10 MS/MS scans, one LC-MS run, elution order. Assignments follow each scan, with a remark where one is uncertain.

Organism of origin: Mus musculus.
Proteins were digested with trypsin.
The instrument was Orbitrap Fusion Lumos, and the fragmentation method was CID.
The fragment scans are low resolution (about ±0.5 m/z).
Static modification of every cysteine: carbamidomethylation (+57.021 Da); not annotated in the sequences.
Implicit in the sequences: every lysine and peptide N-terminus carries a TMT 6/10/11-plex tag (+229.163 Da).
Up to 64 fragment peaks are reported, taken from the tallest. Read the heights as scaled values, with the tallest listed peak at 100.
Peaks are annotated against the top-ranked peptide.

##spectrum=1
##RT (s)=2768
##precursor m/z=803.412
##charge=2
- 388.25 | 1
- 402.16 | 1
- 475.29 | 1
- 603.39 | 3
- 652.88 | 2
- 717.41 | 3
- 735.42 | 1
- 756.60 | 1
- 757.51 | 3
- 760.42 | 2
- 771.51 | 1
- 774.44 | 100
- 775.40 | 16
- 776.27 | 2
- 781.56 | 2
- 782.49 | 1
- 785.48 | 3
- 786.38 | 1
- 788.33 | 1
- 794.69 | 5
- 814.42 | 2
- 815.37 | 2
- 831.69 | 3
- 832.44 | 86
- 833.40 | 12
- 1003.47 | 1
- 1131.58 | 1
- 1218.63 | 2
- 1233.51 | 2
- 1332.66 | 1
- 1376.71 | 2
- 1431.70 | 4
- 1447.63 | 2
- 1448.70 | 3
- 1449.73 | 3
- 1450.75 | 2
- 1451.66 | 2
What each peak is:
774.44 y6
388.25 b2 +GT
475.29 b3 +S
603.39 b4 +Q
717.41 b5 +N
832.44 b6 +D
1332.66 b10
1431.70 b11 +V
757.51 y6-NH3
814.42 b6-H2O
815.37 b6-NH3
775.40 y6 13C
833.40 b6 13C
Candidate peptides:
  GTSQNDPNW(+3.99)VVR	probable, 85%
Precursor neutral mass: 1604.809 Da

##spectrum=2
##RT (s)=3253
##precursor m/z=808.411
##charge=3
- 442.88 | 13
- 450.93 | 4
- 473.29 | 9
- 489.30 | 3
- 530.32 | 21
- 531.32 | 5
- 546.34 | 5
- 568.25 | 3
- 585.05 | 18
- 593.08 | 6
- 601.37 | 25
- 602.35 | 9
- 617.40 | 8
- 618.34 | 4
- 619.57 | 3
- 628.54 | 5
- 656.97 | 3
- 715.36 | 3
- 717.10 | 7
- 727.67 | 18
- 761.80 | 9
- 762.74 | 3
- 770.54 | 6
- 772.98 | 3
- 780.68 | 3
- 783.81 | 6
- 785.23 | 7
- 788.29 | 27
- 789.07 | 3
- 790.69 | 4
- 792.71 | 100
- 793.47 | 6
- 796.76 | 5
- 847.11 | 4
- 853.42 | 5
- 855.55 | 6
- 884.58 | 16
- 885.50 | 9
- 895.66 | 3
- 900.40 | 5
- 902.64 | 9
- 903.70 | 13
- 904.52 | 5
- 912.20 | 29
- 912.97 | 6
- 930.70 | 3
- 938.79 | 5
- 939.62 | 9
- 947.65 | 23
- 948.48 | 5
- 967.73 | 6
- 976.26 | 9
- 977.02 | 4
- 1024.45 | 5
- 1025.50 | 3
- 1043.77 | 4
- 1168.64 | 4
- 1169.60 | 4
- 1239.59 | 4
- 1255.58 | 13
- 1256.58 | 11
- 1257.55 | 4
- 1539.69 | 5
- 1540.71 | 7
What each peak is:
473.29 y2 +PK
530.32 y3 +G
601.37 y4 +A
884.58 y7 +P(+15.99)GI
442.88 y7²⁺
656.97 y12²⁺
853.42 b7
1024.45 b9 +GN
1539.69 b15
855.55 b17²⁺ +P(+15.99)G
912.20 b18²⁺ +I
947.65 b19²⁺ +A
976.26 b20²⁺ +G
585.05 b11²⁺ or y10²⁺
761.80 b15-H2O²⁺ or b15-NH3²⁺
1255.58 b12 or y11
531.32 y3 13C
602.35 y4 13C
885.50 y7 13C
1025.50 b9 13C
Candidate peptides:
  DGPP(+15.99)GP(+15.99)AGNSGSP(+15.99)GNP(+15.99)GIAGPK	unlikely, 25%
  DGP(+15.99)P(+15.99)GPAGNSGSP(+15.99)GNP(+15.99)GIAGPK	unlikely, 15%
The site of the modification is ambiguous.
Precursor neutral mass: 2422.211 Da

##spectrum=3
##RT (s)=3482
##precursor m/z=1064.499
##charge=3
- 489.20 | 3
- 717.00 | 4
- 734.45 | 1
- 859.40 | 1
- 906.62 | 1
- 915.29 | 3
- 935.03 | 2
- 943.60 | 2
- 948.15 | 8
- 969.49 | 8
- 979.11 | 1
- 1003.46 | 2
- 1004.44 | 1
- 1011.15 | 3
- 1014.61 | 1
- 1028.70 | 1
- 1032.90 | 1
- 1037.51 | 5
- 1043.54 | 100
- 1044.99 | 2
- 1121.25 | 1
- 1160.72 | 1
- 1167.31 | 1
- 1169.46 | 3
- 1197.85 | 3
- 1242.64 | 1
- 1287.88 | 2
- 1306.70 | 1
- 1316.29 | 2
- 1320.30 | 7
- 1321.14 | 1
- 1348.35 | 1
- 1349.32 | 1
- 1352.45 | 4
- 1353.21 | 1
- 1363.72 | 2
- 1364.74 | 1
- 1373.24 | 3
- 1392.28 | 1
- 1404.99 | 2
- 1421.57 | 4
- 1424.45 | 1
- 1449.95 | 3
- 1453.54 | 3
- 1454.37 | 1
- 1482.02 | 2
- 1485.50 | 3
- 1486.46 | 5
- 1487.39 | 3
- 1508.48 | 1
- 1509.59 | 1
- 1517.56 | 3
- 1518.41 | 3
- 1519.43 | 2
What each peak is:
489.20 y5
717.00 y15²⁺
1197.85 y26²⁺
1453.54 y31²⁺
969.49 y31³⁺
1287.88 b26²⁺
1352.45 b27²⁺ +E
1037.51 a9
Candidate peptides:
  GPP(+15.99)GPM(+15.99)GPP(+15.99)GLAGPP(+15.99)GESGREGSP(+15.99)GAEGSP(+15.99)GR	unlikely, 30%
Precursor neutral mass: 3190.475 Da

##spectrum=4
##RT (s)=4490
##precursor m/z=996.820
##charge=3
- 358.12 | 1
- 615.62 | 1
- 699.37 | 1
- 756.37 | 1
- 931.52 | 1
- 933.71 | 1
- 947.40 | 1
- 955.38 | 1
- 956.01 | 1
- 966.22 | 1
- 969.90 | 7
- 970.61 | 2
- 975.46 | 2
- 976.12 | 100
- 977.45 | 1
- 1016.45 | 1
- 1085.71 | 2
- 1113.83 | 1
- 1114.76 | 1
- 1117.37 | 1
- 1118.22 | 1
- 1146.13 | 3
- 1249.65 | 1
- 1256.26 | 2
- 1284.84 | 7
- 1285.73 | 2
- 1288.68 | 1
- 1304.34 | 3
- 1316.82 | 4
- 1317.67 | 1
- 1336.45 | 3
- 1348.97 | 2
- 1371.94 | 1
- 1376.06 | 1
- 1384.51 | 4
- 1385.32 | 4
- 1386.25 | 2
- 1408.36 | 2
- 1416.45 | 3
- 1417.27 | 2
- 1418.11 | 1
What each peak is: none
Candidate peptides: unknown
Precursor neutral mass: 2987.438 Da

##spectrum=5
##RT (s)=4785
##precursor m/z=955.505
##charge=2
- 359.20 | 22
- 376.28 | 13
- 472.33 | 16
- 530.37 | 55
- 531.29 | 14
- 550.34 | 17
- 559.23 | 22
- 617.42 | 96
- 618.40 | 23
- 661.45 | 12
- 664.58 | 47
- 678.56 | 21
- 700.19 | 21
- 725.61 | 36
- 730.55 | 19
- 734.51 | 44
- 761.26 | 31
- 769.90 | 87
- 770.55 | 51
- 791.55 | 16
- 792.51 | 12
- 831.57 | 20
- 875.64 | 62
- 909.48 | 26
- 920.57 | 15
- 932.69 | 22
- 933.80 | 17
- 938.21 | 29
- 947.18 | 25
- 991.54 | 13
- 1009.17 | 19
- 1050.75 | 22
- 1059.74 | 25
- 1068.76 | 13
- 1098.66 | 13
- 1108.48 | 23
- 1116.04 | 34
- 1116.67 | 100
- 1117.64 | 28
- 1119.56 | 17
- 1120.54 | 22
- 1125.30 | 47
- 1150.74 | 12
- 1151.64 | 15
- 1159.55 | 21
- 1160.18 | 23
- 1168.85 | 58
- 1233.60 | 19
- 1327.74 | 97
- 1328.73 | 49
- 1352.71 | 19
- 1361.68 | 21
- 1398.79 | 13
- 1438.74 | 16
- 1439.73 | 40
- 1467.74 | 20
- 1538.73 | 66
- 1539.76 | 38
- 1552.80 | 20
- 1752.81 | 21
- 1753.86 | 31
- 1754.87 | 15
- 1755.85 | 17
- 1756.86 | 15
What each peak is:
376.28 y1 +K
550.34 y3 +SS
678.56 y4 +Q
791.55 y5 +L
920.57 y6 +Q(+0.98)
1150.74 y8 +TE
1438.74 y11 +SSN
359.20 b1 +E
472.33 b2 +I
559.23 b3 +S
1119.56 b8
661.45 y4-NH3
Candidate peptides:
  EISSNTEQ(+0.98)LQSSK	possible, 45%
  EISSN(+0.98)TEQLQSSK	possible, 40%
The site of the modification is ambiguous.
Precursor neutral mass: 1908.995 Da

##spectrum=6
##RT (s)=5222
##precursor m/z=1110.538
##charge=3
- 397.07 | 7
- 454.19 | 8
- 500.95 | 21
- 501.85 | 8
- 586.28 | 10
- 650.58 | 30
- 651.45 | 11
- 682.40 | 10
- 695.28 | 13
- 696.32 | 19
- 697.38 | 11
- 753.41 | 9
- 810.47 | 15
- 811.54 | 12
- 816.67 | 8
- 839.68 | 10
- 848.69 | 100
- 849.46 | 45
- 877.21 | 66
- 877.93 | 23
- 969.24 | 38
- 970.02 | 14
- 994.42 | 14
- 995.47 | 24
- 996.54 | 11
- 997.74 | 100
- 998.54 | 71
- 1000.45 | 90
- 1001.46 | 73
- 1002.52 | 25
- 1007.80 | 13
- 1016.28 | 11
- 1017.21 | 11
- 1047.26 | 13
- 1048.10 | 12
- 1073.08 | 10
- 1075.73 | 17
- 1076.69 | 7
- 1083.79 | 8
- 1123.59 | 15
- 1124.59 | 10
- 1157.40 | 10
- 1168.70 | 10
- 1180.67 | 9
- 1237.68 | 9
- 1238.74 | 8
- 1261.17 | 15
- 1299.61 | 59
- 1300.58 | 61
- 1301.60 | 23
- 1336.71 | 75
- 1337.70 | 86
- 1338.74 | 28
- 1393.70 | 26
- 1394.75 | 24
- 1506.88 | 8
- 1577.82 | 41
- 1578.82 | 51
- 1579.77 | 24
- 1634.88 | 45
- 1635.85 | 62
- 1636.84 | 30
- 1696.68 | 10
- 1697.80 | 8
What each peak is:
586.28 y6
1000.45 y10
500.95 y10²⁺
1299.61 y13 +P(+15.99)GE
650.58 y13²⁺
848.69 y17²⁺
877.21 y18²⁺ +G
969.24 y20²⁺ +P(+15.99)A
997.74 y21²⁺ +G
1047.26 y22²⁺ +V
1075.73 y23²⁺ +G
682.40 b5
810.47 b6 +Q
995.47 b8 +GQ
1123.59 b9 +Q
1180.67 b10 +G
1237.68 b11 +G
1336.71 b12 +V
1393.70 b13 +G
1506.88 b14 +P(+15.99)
1577.82 b15 +A
1634.88 b16 +G
1016.28 b20²⁺
996.54 b8 13C
1124.59 b9 13C
1238.74 b11 13C
1300.58 y13 13C
1394.75 b13 13C
Candidate peptides:
  GPQGLQGQQGGVGP(+15.99)AGPP(+15.99)GEP(+15.99)GEP(+15.99)GPM(+15.99)GPIGSR	unlikely, 20%
  GPQGLQGQQGGVGP(+15.99)AGPP(+15.99)GEP(+15.99)GEP(+15.99)GP(+15.99)MGPIGSR	unlikely, 10%
The site of the modification is ambiguous.
Precursor neutral mass: 3328.592 Da

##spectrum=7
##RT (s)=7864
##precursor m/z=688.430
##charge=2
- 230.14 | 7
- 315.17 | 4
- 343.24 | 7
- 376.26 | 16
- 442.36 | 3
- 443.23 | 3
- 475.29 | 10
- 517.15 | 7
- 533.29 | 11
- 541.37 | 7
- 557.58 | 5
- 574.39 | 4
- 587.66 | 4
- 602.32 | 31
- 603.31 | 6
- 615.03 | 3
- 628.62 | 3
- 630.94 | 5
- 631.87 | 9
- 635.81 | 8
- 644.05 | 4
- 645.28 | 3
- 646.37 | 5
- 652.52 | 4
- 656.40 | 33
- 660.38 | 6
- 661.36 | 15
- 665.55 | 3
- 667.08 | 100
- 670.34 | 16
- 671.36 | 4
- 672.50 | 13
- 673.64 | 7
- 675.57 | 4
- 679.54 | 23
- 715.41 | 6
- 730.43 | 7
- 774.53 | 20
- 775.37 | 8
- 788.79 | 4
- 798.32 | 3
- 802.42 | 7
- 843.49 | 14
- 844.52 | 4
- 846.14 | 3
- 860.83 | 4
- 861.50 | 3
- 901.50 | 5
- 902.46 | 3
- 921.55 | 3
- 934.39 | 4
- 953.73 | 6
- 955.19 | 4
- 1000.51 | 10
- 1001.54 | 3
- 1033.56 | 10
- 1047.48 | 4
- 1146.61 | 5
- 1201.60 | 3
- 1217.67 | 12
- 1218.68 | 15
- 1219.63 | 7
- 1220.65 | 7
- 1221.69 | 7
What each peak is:
376.26 y1 +K
475.29 y2 +V
574.39 y3 +V
661.36 y4 +S
774.53 y5 +I
1033.56 y8 +GSD
343.24 b1 +L
602.32 b4 +GSD
715.41 b5 +I
802.42 b6 +S
901.50 b7 +V
1000.51 b8 +V
315.17 a1
679.54 prec-H2O²⁺
603.31 b4 13C
775.37 y5 13C
902.46 b7 13C
1001.54 b8 13C
Candidate peptides:
  LGSDISVVK	confident, 99%
Precursor neutral mass: 1374.845 Da | Termini: one end was not made by the enzyme

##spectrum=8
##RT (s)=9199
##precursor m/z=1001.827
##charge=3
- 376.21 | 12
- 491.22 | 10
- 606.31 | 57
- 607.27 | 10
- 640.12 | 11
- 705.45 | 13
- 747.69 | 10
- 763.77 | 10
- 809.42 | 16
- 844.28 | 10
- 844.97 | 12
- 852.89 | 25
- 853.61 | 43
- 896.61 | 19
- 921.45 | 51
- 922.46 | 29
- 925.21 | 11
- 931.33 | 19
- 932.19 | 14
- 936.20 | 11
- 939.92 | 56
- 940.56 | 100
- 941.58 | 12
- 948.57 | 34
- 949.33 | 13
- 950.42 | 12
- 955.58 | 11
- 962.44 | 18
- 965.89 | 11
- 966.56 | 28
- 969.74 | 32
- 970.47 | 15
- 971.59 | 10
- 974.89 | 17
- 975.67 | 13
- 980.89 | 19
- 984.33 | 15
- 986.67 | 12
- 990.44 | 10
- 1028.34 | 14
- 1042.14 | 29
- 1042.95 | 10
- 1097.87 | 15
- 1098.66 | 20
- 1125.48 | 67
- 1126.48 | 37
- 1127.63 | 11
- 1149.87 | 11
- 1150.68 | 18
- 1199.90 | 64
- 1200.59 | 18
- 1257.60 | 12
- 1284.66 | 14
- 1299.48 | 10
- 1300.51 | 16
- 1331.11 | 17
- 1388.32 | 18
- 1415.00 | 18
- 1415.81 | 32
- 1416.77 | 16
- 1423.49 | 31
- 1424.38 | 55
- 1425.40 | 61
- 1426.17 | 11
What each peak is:
921.45 y7
640.12 y8²⁺ +K
747.69 y10²⁺ +TN
852.89 y12²⁺ +PN
896.61 y13²⁺ +S
939.92 y14²⁺ +S
1199.90 y18²⁺
1257.60 y19²⁺ +D
1331.11 y20²⁺ +F
491.22 b2 +NF
606.31 b3 +D
705.45 b4 +V
1125.48 b7 +SW(+31.99)D
1299.48 b9 +SS
1042.14 b14²⁺
607.27 b3 13C
922.46 y7 13C
1126.48 b7 13C
Candidate peptides:
  NFDVSW(+31.99)DSSPNTNKPCLNVYR	probable, 85%
Precursor neutral mass: 3002.459 Da

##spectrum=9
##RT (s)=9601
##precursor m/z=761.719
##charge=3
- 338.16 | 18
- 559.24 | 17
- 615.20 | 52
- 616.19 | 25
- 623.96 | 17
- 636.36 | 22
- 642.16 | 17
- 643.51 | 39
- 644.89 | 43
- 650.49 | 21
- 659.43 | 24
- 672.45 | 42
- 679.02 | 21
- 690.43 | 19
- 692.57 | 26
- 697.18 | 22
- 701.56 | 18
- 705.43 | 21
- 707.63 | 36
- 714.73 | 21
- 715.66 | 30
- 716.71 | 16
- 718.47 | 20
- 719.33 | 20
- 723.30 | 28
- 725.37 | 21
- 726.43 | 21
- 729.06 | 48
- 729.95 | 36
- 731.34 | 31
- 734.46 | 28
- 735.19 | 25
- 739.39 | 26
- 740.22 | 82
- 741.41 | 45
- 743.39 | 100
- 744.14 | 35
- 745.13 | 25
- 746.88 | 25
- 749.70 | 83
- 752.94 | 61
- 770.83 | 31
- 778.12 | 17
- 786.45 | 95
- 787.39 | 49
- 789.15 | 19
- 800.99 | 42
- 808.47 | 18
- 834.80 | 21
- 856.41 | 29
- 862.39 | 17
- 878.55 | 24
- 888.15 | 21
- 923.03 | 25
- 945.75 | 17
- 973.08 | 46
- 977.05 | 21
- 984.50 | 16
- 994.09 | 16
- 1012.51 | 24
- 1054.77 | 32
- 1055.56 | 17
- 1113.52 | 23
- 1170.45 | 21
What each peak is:
338.16 y2 +YR
615.20 y4 +SW(+3.99)
743.39 y5 +Q
856.41 y6 +I
984.50 y7 +Q
636.36 y10²⁺ +TGE
749.70 y12²⁺ +PE
559.24 b3 +ETV
672.45 b4 +I
786.45 b5 +N
1012.51 b7 +PE
650.49 b10²⁺ +TGE
770.83 b12²⁺ +QI
878.55 b14²⁺ +QS
1054.77 b16²⁺ +W(+3.99)Y
725.37 y5-H2O
705.43 b11-H2O²⁺
1113.52 y8 or b8
616.19 y4 13C
787.39 b5 13C
Candidate peptides:
  ETVINPETGEQIQSW(+3.99)YR	probable, 90%
Precursor neutral mass: 2282.135 Da

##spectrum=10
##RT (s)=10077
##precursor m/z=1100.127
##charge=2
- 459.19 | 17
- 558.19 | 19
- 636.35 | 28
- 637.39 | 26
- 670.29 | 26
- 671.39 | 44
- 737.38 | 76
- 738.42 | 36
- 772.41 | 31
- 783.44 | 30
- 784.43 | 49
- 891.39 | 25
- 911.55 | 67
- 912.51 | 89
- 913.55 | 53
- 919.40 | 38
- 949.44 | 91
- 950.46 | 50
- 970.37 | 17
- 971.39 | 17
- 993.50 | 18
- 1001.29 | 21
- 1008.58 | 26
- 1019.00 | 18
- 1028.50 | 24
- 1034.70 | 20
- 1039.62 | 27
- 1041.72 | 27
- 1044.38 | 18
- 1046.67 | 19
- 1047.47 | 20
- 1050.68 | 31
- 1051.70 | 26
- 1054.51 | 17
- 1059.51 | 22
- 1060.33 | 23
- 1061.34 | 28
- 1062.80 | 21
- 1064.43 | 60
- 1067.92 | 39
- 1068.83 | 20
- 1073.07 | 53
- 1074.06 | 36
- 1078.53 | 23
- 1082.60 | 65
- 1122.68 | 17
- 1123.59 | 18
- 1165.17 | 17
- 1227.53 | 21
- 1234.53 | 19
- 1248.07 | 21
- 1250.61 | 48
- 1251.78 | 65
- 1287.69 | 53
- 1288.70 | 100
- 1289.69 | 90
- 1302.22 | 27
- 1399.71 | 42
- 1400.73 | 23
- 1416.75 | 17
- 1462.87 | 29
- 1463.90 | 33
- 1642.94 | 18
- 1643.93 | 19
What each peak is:
636.35 y3 +PYK
737.38 y4 +T
949.44 y6 +PD
1287.69 y9 +PLQ
459.19 b2 +NN(+0.98)
558.19 b3 +V
671.39 b4 +I
784.43 b5 +L
912.51 b6 +Q
1122.68 b8 +PL
1250.61 b9 +Q
1462.87 b11 +PD
1059.51 y7-H2O
1642.94 b13-H2O
738.42 y4 13C
913.55 b6 13C
950.46 y6 13C
1463.90 b11 13C
1643.93 b13-H2O 13C
Candidate peptides:
  NN(+0.98)VILQPLQPDTPYK	possible, 55%
  N(+0.98)NVILQPLQPDTPYK	unlikely, 30%
  NNVILQPLQ(+0.98)PDTPYK	unlikely, 10%
The site of the modification is ambiguous.
Precursor neutral mass: 2198.239 Da